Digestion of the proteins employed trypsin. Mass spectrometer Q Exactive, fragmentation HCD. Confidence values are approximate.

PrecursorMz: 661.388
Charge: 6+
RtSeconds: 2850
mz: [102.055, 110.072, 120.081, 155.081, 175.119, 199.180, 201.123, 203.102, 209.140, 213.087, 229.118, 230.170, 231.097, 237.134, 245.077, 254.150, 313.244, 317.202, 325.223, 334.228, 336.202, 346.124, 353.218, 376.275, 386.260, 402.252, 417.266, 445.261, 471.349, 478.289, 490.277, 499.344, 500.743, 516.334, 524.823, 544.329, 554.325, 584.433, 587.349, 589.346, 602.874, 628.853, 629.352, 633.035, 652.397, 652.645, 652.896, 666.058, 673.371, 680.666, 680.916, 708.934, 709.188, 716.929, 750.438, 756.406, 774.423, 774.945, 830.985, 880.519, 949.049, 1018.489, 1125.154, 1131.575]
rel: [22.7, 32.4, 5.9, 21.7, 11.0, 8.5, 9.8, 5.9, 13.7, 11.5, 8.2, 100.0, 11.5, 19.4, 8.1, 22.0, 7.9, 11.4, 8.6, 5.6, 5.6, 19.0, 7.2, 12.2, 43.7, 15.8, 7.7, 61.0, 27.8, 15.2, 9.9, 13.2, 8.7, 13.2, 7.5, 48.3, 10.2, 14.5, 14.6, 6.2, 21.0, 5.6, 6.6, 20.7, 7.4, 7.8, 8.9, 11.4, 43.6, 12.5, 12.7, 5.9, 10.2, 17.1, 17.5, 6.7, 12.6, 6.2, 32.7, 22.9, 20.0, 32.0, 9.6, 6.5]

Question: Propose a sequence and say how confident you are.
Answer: [TMT6plex]-SQVETEDLILK[TMT6plex]PGVVHVIDIDRGEEK[TMT6plex]K[TMT6plex]
Estimated confidence: 0.99
Other possibilities: n/a

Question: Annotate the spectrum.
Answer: 376.28 is y1 | 524.82 is y5^2 | 602.87 is y6^2 | 402.25 is y6^3 | 716.93 is y8^2 | 478.29 is y8^3 | 830.99 is y10^2 | 554.33 is y10^3 | 880.52 is y11^2 | 587.35 is y11^3 | 949.05 is y12^2 | 633.04 is y12^3 | 666.06 is y13^3 | 1125.15 is y16^2 | 750.44 is y16^3 | 317.20 is b1 | 445.26 is b2 | 544.33 is b3 | 673.37 is b4 | 774.42 is b5 | 1018.49 is b7 | 1131.58 is b8 | 756.41 is b5-H2O | 417.27 is a2 | 516.33 is a3 | 155.08 is int(PG) | 201.12 is int(VE-CO) | 203.10 is int(ET-CO) | 209.14 is int(VH-CO) | 213.09 is int(ET-H2O) | 229.12 is int(VE) | 231.10 is int(ET) | 237.13 is int(VH) | 245.08 is int(ED) | 254.15 is int(PGV) | 336.20 is int(VVH) | 346.12 is int(TED) | 353.22 is int(PGVV) | 471.35 is int(LK[TMT6plex]) | 490.28 is int(PGVVH) | 584.43 is int(ILK[TMT6plex]) | 589.35 is int(PGVVHV) | 102.06 is E immonium | 110.07 is H immonium | 230.17 is intact tag